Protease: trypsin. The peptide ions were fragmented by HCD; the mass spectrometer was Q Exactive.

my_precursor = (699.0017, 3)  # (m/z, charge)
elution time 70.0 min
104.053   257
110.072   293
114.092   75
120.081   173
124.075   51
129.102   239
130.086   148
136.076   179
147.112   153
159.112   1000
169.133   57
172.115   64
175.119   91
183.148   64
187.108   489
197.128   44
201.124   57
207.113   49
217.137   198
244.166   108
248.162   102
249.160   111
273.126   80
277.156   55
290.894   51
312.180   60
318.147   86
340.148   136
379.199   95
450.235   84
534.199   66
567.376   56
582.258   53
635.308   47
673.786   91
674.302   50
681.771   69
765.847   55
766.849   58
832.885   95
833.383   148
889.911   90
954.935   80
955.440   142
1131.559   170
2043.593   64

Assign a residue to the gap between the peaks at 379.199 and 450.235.
Subtraction gives 71.036, which matches the residue mass of alanine (A) (71.037).

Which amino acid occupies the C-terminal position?
K = lysine.

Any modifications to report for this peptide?
Nope.

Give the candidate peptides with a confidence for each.
- SVMIDGSHHPIDENIAMTK	very strong, 99%

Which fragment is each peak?
ion	m/z
imm(M)	104.053
imm(H)	110.072
y(1)-18	129.102
y(1)-17	130.086
y(1)	147.112
a(2)	159.112
b(2)	187.108
y(2)	248.162
b(3)	318.147
y(3)	379.199
y(4)	450.235
b(14)^2	766.849
y(15)^2	832.885
y(15)^2+i	833.383
y(17)^2	954.935
y(17)^2+i	955.440
y(10)	1131.559